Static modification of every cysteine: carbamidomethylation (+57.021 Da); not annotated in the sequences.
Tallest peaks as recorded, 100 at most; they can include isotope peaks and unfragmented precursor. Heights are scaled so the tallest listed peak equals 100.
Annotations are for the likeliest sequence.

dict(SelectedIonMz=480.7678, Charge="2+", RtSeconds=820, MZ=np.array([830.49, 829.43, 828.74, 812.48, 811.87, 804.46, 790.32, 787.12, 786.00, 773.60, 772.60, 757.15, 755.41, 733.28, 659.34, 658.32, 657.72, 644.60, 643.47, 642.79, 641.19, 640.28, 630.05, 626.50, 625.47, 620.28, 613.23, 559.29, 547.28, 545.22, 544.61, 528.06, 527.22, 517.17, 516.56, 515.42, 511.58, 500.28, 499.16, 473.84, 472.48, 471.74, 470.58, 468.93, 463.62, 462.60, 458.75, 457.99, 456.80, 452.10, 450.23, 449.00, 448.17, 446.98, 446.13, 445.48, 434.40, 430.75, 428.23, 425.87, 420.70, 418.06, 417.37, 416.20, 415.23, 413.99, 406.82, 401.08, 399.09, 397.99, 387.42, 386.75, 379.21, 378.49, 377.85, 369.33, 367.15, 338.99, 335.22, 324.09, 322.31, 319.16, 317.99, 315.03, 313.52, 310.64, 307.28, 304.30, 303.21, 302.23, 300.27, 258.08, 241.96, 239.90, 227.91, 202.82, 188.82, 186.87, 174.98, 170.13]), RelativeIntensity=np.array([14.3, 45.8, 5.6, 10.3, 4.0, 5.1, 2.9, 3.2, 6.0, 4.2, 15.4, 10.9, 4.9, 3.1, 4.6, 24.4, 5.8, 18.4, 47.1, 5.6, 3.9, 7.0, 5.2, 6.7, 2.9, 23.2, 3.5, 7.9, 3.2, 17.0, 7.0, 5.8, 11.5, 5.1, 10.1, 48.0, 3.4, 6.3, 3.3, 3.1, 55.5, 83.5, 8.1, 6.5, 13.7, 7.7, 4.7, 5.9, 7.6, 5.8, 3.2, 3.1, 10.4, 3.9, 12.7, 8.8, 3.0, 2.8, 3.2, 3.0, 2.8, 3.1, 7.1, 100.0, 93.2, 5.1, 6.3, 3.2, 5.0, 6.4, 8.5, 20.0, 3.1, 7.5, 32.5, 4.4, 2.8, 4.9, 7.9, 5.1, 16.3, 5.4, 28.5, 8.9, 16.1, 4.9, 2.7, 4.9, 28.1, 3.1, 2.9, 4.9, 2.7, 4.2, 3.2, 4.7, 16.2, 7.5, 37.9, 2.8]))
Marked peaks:
174.98	y1+ +R
303.21	y2+ +K
416.20	y3+ +L
515.42	y4+ +V
643.47	y5+ +Q
322.31	y5++
772.60	y6+ +E
386.75	y6++
829.43	y7+ +G
415.23	y7++
188.82	b2+ +MG
317.99	b3+ +E
446.13	b4+ +Q
545.22	b5+ +V
658.32	b6+ +L
812.48	y7-NH3+
527.22	b5-H2O+
640.28	b6-H2O+
471.74	precursor-H2O++
417.37	y3+ M+1
446.98	b4+ M+1
516.56	y4+ M+1
644.60	y5+ M+1
659.34	b6+ M+1
773.60	y6+ M+1
830.49	y7+ M+1
Rank 1: MGEQVLKR (prob. 0.99)
Chemical formula: C40H73N13O12S
Source protein: Phosphoenolpyruvate carboxykinase [GTP] (pckG, B2URF0)
Measured neutral mass: 959.521 Da

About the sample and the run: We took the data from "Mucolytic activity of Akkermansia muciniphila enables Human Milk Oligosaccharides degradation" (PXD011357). Derived from Akkermansia muciniphila ATCC BAA-835. Cell pellets lysed in SDS/DTT buffer by sonication; 40 µg protein run on a Bis-Tris gel, each lane cut into 3 slices, in-gel trypsin digestion; nLC-MS/MS on LTQ-Orbitrap XL, MaxQuant label-free quantification. The sample: strain: Muc T (ATCC BAA-835); material: cells; genotype: wild type; medium: basal medium with 0.5% purified mucin; time: 15 h. The digest was prepared with trypsin. Fragmentation was carried out by CID. The fragment scans are low resolution (about ±0.5 m/z).